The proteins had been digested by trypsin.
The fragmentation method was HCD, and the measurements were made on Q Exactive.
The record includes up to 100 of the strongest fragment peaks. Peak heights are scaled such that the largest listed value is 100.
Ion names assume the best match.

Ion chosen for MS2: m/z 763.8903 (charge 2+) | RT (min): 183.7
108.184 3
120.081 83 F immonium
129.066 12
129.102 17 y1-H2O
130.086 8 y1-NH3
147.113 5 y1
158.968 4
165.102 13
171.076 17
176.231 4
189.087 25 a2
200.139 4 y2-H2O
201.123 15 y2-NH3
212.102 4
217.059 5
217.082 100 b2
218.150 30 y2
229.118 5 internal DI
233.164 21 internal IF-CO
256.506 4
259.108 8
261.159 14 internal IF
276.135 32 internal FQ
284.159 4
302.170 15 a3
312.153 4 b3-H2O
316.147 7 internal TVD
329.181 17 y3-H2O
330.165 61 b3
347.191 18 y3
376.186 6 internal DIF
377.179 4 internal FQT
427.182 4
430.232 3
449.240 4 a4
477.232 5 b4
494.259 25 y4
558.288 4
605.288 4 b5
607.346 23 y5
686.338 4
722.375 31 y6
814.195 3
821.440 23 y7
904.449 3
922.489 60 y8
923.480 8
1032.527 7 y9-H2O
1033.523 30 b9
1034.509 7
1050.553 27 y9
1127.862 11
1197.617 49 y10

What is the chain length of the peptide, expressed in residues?
Its length is 13 residues.

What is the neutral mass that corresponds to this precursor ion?
From (m/z − 1.00728) × 2 we get 1525.766 Da.

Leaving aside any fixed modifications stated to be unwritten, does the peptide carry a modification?
None.

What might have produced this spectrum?
* TDIFQTVDLFEAK, probability 99%

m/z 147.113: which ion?
At m/z 147.113: y1, corresponding to the last residue (K), charge 1+.

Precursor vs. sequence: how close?
The error is -0.2 ppm, given a calculated m/z of 763.8905.